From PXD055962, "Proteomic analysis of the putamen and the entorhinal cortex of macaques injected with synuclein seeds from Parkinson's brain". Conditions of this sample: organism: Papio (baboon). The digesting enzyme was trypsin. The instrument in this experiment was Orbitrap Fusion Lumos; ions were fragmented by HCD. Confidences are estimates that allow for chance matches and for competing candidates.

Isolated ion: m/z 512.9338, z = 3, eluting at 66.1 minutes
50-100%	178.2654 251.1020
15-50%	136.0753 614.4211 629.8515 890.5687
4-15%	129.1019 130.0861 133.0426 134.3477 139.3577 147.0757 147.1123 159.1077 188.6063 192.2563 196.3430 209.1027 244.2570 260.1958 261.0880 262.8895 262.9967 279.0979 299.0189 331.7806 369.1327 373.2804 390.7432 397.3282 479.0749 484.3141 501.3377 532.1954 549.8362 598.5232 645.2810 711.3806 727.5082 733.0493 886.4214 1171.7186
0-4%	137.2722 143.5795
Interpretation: DYC(+57.02)AHYLIQLLK
Chance of being right: 99%
Modified residues: carbamidomethylation on C3 | Calculated mass: 1535.7806 Da | Explained intensity: 60% | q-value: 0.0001 | Stretches of unproven order: A4-H5
Matched peaks:
147.11: y1
260.20: y2
373.28: y3
501.34: y4
614.42: y5
727.51: y6
890.57: y7
549.84: y9++
629.85: y10++
711.38: y11++
279.10: b2
129.10: y1-H2O
130.09: y1-NH3
484.31: y4-NH3
261.09: b2-H2O
251.10: a2
209.10: AH internal
369.13: C(+57.02)AH internal
532.20: YC(+57.02)AH internal
133.04: imm. C(cam)
136.08: imm. Y